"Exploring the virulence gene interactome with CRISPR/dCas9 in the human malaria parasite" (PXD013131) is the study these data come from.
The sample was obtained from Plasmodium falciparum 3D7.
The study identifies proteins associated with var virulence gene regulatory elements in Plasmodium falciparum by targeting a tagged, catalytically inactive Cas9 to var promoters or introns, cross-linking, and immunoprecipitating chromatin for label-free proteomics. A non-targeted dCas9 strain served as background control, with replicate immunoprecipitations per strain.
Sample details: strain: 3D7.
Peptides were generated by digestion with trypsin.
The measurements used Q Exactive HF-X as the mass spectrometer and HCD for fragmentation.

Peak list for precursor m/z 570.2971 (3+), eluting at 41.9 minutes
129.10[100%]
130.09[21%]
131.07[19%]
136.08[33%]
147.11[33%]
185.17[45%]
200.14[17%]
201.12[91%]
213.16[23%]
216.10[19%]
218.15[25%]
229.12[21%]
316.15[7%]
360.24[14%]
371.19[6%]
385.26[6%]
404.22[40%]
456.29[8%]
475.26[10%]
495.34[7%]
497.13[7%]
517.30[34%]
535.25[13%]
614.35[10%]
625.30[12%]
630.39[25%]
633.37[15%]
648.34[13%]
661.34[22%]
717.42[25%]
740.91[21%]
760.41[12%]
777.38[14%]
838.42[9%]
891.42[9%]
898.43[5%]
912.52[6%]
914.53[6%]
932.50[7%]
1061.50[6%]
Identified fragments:
ion	m/z
y1-H2O+	129.10
y1-NH3+	130.09
immonium Y	136.08
y1+	147.11
y2-H2O+	200.14
y2-NH3+	201.12
NT internal	216.10
y2+	218.15
IGEA internal	371.19
y4+	404.22
y5+	517.30
b4+	535.25
y6+	630.39
b5+	648.34
y7+	717.42
b6+	777.38
b7+	891.42
b9-H2O+	1061.50
Peptide call: KYNEIENTSLIGEAK (99%)
Modifications: none | Monoisotopic mass: 1707.8679 Da | Mass error: +0.9 ppm | Bonds covered: 10 of 14 | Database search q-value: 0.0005 | Protein match: Chromodomain-helicase-DNA-binding protein 1 homolog, putative (PF3D7_1023900, Q8IJG6) | Observed mass: 1707.869 Da